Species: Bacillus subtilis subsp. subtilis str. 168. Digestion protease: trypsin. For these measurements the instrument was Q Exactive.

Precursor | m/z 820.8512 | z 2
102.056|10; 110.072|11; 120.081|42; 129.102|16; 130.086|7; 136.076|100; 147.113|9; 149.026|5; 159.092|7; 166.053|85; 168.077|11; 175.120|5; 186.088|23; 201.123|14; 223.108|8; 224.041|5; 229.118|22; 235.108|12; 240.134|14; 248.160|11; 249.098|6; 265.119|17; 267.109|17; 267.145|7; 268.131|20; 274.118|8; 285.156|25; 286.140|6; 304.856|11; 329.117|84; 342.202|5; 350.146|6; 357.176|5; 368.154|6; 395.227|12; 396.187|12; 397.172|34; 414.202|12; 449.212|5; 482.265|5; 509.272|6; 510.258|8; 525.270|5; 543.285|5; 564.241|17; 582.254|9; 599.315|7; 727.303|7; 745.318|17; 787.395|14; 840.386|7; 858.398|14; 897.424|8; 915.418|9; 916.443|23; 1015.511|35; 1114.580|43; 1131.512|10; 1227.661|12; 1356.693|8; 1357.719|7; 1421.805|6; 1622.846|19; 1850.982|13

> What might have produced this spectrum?
1. EHTVDYIGFSYYM[Oxidation], probability 99%

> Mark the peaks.
136.076,Y immonium
166.053,y(1)
329.117,y(2)
120.081,F immonium
265.119,y(2)-CH4SO
267.109,b(2)
564.241,b(5)-H2O
745.318,b(6)
201.123,internal TV
858.398,b(7)
235.108,internal FS
110.072,H immonium
1131.512,b(10)-H2O
102.056,a(1)
915.418,b(8)
582.254,b(5)
897.424,b(8)-H2O
840.386,b(7)-H2O
727.303,b(6)-H2O
350.146,b(3)-H2O
249.098,b(2)-H2O
368.154,b(3)
449.212,b(4)-H2O

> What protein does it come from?
Aryl-phospho-beta-D-glucosidase BglH (bglH, P40740), residues 296 to 308.